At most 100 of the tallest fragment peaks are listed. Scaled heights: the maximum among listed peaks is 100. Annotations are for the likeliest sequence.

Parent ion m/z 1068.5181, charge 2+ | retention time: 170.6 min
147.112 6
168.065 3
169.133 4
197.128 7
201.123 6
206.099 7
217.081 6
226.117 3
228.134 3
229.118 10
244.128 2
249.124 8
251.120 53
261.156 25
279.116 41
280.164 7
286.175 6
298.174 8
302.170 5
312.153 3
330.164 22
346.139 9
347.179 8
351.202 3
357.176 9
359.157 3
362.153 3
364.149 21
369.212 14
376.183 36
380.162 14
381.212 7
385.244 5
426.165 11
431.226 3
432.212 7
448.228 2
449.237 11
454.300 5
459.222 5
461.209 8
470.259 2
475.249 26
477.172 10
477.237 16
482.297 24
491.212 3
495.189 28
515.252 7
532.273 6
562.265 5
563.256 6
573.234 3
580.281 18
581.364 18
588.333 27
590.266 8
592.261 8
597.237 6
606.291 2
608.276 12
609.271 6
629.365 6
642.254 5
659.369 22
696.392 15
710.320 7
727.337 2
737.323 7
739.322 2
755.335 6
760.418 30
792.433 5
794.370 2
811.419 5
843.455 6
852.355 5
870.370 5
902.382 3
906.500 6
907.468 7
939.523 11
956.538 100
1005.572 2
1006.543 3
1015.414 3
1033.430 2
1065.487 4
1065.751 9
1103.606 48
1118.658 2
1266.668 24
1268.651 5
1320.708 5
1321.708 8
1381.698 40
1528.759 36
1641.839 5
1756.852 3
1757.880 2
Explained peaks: y1 +K 147.112 | y2 +N 261.156 | y3 +D 376.183 | y4 +V 475.249 | y5 +L 588.333 | y6 +A 659.369 | y7 +T 760.418 | y9 +PV 956.538 | y10 +F 1103.606 | y11 +Y 1266.668 | y12 +D 1381.698 | y13 +F 1528.759 | y14 +L 1641.839 | b2 +MF 279.116 | b3 +T 380.162 | b4 +D 495.189 | b5 +L 608.276 | b6 +F 755.335 | b7 +D 870.370 | b8 +Y 1033.430 | y2-NH3 244.128 | y3-NH3 359.157 | y9-NH3++ 470.259 | b3-H2O 362.153 | b5-H2O 590.266 | b6-H2O 737.323 | b7-H2O 852.355 | b8-H2O 1015.414 | a2 251.120 | a5 580.281 | int PV-CO 169.133 | int PV 197.128 | int VT 201.123 | int TD 217.081 | int DL 229.118 | int FT 249.124 | int PVT-H2O 280.164 | int TAL 286.175 | int PVT 298.174 | int TDL-H2O 312.153 | int TDL 330.164 | int FTD-H2O 346.139 | int FTD 364.149 | int PVTA 369.212 | int VTAL 385.244 | int FDY 426.165 | int PVTAL 482.297 | int DLFD 491.212 | int FDYF 573.234 | int PVTALV 581.364
Best match: MFTDLFDYFPVTALVDNK [0.99]
Modified residues: none | Elemental formula: C101H146N20O29S | Theoretical neutral mass: 2135.0285 Da | Precursor mass error: -3.2 ppm | Bond coverage: 15 of 17 | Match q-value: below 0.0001 | From protein: Serine/threonine-protein phosphatase PP2A-2 catalytic subunit (PPH22, P23595) | Precursor neutral mass: 2135.022 Da | Order not shown by the fragments: M1-F2, P10-V11

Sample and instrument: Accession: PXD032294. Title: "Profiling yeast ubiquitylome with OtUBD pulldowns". Sample origin: Saccharomyces cerevisiae. Conditions of this sample: material: whole cell lysate, affinity pulldown eluate; medium: YPD; time: mid-exponential phase. The proteins had been digested by trypsin. Recorded on Q Exactive.